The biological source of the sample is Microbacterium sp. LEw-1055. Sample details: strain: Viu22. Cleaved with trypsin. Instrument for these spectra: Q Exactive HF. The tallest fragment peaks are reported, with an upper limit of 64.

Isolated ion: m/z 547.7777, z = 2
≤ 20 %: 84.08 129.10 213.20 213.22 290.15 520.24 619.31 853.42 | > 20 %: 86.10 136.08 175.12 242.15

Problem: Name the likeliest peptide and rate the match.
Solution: AGLAYVTEDR [0.99]

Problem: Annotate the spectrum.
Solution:
mz,ion
86.10,imm L/I
175.12,y1+
242.15,b3+
136.08,imm Y
520.24,y4+
619.31,y5+
290.15,y2+

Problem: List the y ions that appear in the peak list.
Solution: y1, y2, y4 and y5.

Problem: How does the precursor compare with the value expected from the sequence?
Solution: Error +0.4 ppm vs. calculated m/z 547.7775.

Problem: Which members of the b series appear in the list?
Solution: b3.